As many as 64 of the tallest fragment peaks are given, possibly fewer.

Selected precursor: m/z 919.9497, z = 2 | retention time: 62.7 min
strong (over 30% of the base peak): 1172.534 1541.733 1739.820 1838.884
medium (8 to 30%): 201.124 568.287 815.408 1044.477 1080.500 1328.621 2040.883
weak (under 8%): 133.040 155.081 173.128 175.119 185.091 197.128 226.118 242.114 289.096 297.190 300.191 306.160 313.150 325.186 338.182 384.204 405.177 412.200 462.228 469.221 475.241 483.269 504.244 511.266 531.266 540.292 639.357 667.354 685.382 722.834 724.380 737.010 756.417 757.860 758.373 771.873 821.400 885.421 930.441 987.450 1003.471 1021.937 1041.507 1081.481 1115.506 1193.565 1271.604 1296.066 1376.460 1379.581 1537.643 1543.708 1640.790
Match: VPGAWGVGAGGDGGGIGGGGGAR
Probability correct: 0.99
Next best: none in contention
Precursor mass error: +1.6 ppm
Share of listed intensity explained: 56%
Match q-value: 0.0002
Protein match: GH11706p (Dmel\CG14355, Q9VFM5)
Position in protein: 830-852
Precursor neutral mass: 1837.885 Da
Order not shown by the fragments: G3-A4, G13-I16, G17-A22
Annotation:
175.119	y1
197.128	b2
226.118	internal PGA
297.190	a4
325.186	b4
412.200	internal PGAW
469.221	internal PGAWG
483.269	a5
511.266	b5
531.266	y7
540.292	a6
568.287	b6
639.357	a7
667.354	b7
724.380	b8
757.860	y19^2
815.408	y11
930.441	y12
987.450	y13
1044.477	y14
1115.506	y15
1172.534	y16
1271.604	y17
1328.621	y18
1739.820	y22
1838.884	prec

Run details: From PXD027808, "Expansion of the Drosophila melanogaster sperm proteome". The sample under study is from Drosophila melanogaster. Experimental condition: strain: w1118; material: sperm from seminal vesicles; time: 7 days old; medium: cornmeal medium. Proteins were proteolysed with trypsin. The instrument was Q Exactive.